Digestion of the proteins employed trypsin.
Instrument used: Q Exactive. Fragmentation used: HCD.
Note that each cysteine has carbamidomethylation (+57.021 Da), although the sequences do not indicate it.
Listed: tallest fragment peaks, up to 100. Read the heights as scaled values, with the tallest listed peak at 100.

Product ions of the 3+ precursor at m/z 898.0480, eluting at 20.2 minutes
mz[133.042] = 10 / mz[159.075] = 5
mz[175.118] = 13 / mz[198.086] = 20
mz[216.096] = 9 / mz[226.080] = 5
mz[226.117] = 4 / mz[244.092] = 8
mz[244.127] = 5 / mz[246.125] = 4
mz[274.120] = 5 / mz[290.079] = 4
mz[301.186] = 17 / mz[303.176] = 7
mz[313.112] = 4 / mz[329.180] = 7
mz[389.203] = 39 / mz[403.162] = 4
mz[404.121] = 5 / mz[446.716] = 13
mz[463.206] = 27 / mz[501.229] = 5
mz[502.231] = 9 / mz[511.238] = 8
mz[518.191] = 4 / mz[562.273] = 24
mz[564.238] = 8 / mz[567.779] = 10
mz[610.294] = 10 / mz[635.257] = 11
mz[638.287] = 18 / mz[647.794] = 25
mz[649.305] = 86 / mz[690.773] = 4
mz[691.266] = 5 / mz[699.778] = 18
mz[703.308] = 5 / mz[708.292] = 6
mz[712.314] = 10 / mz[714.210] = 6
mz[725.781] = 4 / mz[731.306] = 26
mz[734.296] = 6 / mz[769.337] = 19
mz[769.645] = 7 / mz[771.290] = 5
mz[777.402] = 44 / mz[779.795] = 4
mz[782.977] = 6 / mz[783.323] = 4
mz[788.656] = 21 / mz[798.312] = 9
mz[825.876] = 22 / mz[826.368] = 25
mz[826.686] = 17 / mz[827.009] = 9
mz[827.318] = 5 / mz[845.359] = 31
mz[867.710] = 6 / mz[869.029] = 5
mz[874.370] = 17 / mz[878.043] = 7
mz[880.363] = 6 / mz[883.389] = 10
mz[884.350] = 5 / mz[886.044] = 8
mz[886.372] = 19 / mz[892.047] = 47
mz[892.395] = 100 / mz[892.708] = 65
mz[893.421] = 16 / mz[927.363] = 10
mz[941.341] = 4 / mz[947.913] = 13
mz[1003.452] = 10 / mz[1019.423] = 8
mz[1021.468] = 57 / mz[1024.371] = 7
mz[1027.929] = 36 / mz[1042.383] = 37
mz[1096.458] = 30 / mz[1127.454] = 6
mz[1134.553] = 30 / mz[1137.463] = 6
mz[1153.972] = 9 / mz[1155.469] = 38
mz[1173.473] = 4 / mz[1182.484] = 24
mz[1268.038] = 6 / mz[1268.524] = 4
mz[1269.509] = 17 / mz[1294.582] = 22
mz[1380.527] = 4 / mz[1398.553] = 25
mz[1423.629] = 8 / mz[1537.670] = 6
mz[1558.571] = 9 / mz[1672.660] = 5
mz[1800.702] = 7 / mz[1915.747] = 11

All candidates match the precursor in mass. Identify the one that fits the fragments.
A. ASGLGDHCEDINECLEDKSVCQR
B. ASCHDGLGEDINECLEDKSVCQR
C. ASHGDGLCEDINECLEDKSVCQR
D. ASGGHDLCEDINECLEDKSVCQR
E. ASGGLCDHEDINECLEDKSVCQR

The answer is A. b and y ions matched in the spectrum: 42 for A, 34 for B, 36 for C, 37 for D and 36 for E.

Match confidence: 99%
What each peak is: y1+ 175.118 | y2+ 303.176 | y3+ 463.206 | y4+ 562.273 | y5+ 649.305 | y6+ 777.402 | y6++ 389.203 | y7++ 446.716 | y8+ 1021.468 | y8++ 511.238 | y9+ 1134.553 | y9++ 567.779 | y10+ 1294.582 | y10++ 647.794 | y11+ 1423.629 | y11++ 712.314 | y12+ 1537.670 | y12++ 769.337 | y13++ 825.876 | y14++ 883.389 | y15++ 947.913 | y16++ 1027.929 | y17++ 1096.458 | y18++ 1153.972 | y19++ 1182.484 | y21+++ 845.359 | y22+++ 874.370 | b2+ 159.075 | b3+ 216.096 | b4+ 329.180 | b6+ 501.229 | b7+ 638.287 | b8+ 798.312 | b9+ 927.363 | b10+ 1042.383 | b11+ 1155.469 | b12+ 1269.509 | b12++ 635.257 | b13+ 1398.553 | b13++ 699.778 | b14+ 1558.571 | b14++ 779.795 | b16+ 1800.702 | b17+ 1915.747 | y8-H2O+ 1003.452 | y8-H2O++ 502.231 | y11-H2O++ 703.308 | y16-NH3++ 1019.423 | y19-H2O++ 1173.473 | b3-H2O+ 198.086 | b10-H2O+ 1024.371 | b11-H2O+ 1137.463 | b13-H2O+ 1380.527 | b13-H2O++ 690.773 | b13-NH3++ 691.266 | a4+ 301.186 | a7+ 610.294 | parent-H2O+++ 892.047 | internal-NE-H2O 226.080 | internal-NE 244.092 | internal-DK 244.127 | internal-CL-CO 246.125 | internal-CL 274.120 | internal-CE 290.079 | internal-ECL 403.162 | internal-NEC 404.121 | internal-CEDI 518.191 | immonium C(cam) 133.042